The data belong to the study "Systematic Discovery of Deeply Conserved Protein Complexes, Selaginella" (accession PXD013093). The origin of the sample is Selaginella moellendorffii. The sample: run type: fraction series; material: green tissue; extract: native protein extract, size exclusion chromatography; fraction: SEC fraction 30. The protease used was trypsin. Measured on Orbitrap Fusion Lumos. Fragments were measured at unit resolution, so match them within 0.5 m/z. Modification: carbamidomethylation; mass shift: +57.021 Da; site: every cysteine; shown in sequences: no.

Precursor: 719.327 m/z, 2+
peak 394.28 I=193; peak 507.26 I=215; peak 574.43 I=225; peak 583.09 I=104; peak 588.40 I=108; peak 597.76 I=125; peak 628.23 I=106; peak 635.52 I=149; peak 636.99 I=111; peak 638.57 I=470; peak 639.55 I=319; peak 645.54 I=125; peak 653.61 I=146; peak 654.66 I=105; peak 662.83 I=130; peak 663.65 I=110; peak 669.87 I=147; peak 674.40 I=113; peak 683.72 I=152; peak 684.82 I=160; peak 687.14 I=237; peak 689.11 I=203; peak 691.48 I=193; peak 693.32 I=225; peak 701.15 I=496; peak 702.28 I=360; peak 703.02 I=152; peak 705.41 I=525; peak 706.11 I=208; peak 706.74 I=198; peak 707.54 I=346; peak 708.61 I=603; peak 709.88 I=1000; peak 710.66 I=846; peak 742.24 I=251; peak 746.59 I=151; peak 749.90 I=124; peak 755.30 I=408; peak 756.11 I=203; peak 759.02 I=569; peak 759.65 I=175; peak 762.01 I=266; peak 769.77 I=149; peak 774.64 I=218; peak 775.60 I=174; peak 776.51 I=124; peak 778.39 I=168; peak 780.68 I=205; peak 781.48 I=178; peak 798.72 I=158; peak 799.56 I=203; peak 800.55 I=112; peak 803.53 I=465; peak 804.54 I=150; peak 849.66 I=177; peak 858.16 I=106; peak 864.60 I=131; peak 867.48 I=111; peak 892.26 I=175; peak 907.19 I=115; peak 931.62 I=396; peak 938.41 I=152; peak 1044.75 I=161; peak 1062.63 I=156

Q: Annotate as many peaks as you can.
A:
| m/z | ion |
|---|---|
| 803.53 | y9 |
| 931.62 | y10 |
| 574.43 | y6 |
| 507.26 | b4 |
| 394.28 | b3 |
| 1044.75 | y11 |
| 746.59 | y8 |
| 804.54 | y9 isotope |
| 635.52 | b5 |
| 864.60 | b8 |
| 674.40 | b6-H2O |
| 588.40 | y12^2 |

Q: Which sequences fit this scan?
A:
1. DFMIQGGDPSGTGR (0.99)

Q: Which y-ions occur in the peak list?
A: y6, y8, y9, y10, y11 and y12.

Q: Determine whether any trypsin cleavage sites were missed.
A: No missed sites.

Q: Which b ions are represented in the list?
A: b3, b4, b5 and b8.